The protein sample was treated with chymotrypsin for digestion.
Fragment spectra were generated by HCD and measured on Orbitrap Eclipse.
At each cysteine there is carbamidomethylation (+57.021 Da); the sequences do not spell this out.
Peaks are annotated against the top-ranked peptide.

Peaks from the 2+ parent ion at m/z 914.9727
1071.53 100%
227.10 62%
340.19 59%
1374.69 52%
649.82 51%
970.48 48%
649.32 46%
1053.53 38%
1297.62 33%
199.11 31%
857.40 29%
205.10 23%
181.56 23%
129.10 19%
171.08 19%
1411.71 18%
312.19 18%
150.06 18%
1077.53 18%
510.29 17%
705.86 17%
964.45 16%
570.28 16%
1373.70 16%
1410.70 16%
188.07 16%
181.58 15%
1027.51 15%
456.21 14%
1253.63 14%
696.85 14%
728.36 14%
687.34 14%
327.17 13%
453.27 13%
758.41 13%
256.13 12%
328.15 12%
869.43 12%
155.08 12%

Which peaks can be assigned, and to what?
150.06 [y1 +M], 758.41 [y7], 256.13 [b3 +TGP], 327.17 [b4 +A], 456.21 [b5 +E], 728.36 [b8 +SKG], 857.40 [b9 +E], 970.48 [b10 +I], 1071.53 [b11 +T], 1297.62 [b13 +PE], 649.32 [b13 2+], 1410.70 [b14 +L], 705.86 [b14 2+], 1053.53 [b11-H2O], 696.85 [b14-H2O 2+], 155.08 [int GP], 199.11 [int TP], 227.10 [int PE], 312.19 [int ITP], 328.15 [int TPE], 340.19 [int PEL], 453.27 [int PELL], 510.29 [int PELLG], 570.28 [int PAESKG], 649.82 [b13 2+ 13C], 1411.71 [b14 13C]

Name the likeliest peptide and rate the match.
TGPAESKGEITPELLGVM
Probability: 99%